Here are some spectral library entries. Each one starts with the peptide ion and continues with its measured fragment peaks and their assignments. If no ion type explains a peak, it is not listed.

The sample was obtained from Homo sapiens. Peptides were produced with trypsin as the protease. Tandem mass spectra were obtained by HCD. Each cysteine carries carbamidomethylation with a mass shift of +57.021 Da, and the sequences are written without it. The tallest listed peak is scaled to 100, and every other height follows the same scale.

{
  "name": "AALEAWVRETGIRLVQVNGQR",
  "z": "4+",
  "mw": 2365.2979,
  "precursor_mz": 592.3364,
  "mz_values": [115.0875, 143.0824, 159.0925, 175.1201, 215.1404, 243.1351, 256.1674, 542.6461, 575.6692, 637.6978, 661.3765, 670.8914, 704.3907, 735.4121, 741.4024, 742.0854, 765.7661],
  "intensity_values": [19, 17, 7, 7, 11, 10, 7, 5, 8, 23, 78, 7, 96, 7, 5, 100, 25],
  "label": ["a2", "b2", "W immonium", "y1", "internal LE-CO", "internal LE", "b3", "y14+++", "y15+++", "y16+++", "y17+++", "y12++", "y18+++", "y13++", "b7", "y19+++", "y20+++"]
}
Estimated confidence: 99%

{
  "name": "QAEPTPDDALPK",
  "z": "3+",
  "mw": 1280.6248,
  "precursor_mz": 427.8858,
  "mz_values": [129.1034, 130.0874, 147.1141, 200.1045, 244.1675, 311.1377, 328.1159, 329.1492, 378.2031, 399.1545, 512.2407, 543.3193, 658.3459, 755.3997],
  "intensity_values": [48, 17, 32, 21, 100, 17, 24, 35, 69, 26, 21, 23, 34, 52],
  "label": ["y1-H2O", "y1-NH3", "y1", "b2", "y2", "b3-H2O", "internal PDD", "b3", "y7++", "internal PDDA", "internal PDDAL", "y5", "y6", "y7"]
}
Estimated confidence: 99%